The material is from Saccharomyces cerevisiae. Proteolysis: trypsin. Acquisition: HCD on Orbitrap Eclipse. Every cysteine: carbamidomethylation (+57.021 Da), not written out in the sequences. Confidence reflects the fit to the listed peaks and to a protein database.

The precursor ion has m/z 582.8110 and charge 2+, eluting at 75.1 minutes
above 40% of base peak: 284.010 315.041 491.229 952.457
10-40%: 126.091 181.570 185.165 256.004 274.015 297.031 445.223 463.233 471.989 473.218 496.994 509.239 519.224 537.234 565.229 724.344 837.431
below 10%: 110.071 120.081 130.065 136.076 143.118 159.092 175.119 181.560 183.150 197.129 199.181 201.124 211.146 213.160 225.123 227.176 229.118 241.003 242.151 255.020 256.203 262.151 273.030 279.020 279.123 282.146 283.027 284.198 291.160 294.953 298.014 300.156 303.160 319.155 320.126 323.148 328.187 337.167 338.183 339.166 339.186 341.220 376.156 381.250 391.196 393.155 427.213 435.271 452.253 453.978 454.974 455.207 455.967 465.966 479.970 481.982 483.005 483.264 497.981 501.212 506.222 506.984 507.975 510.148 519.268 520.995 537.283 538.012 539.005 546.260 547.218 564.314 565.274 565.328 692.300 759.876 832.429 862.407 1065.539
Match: VIDLCEFIR [99%]
Molecular formula: C52H85N13O15S
Calculated monoisotopic mass: 1163.6009 Da
Precursor mass error: +5.6 ppm
Explained intensity: 17%
Organism: Saccharomyces cerevisiae
Precursor neutral mass: 1163.607 Da
Peak identities:
y(1) 175.119
y(3) 435.271
y(4) 564.314
y(5) 724.344
y(6) 837.431
y(7) 952.457
y(8) 1065.539
b(2) 213.160
b(3) 328.187
a(2) 185.165
immonium F 120.081